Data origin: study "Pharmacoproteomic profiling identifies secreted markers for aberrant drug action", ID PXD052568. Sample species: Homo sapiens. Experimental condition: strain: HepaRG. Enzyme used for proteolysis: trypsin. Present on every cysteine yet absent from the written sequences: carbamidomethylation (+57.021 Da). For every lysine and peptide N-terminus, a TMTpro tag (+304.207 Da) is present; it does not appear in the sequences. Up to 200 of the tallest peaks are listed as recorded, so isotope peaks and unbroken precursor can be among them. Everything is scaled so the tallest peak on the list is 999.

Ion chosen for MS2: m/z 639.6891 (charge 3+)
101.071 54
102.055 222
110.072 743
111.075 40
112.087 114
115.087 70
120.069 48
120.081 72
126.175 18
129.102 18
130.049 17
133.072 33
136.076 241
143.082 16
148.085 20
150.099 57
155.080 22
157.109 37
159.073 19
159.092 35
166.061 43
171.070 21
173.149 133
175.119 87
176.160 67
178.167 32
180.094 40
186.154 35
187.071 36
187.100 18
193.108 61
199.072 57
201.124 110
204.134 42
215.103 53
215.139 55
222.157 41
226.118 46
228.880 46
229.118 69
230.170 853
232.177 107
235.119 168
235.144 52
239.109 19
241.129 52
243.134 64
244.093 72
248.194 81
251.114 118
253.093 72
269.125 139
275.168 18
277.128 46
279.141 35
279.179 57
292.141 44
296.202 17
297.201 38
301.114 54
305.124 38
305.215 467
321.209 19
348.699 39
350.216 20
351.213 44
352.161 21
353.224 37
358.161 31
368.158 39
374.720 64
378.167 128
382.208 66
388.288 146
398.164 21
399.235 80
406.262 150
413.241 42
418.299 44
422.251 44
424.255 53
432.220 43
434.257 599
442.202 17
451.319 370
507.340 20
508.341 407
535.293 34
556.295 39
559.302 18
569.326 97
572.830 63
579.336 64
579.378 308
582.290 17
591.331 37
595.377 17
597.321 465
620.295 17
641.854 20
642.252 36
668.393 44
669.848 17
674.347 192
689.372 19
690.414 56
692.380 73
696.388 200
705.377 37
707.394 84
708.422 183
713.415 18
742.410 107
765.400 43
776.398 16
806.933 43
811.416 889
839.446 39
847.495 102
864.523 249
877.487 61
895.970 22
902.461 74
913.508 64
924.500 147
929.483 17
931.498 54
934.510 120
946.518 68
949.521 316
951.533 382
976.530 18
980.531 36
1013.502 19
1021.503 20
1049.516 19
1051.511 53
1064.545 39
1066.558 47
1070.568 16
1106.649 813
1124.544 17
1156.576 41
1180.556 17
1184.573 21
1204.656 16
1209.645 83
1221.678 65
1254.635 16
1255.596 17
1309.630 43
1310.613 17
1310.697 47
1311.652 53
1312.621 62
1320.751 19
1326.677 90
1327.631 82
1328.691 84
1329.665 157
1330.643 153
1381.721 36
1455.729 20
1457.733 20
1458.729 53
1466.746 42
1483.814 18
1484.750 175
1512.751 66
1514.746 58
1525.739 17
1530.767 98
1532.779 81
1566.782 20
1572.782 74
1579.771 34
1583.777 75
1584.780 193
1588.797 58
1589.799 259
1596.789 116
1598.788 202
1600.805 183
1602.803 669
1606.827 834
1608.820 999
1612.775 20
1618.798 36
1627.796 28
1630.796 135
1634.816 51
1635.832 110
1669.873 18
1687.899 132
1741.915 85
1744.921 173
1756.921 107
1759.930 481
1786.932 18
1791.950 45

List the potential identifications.
EYVDLEREAGK [99%]

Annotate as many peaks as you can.
y1 (451.319), y2 (508.341), y3 (579.378), y4 (708.422), y5 (864.523), y7 (1106.649), y8 (1221.678), y9 (1320.751), y10 (1483.814), y10²⁺ (742.410), b1 (434.257), b2 (597.321), b3 (696.388), b4 (811.416), b5 (924.500), b7 (1209.645), b8²⁺ (669.848), b10 (1466.746), y4-H2O (690.414), y5-NH3 (847.495), y5-NH3²⁺ (424.255), y6-NH3 (976.530), y8-NH3 (1204.656), a1 (406.262), a2 (569.326), a3 (668.393), int(DLE) (358.161), int(YVD) (378.167), int(LER) (399.235), Imm-E (102.055), Imm-R-NH3 (112.087), Imm-Y (136.076), intact tag (305.215)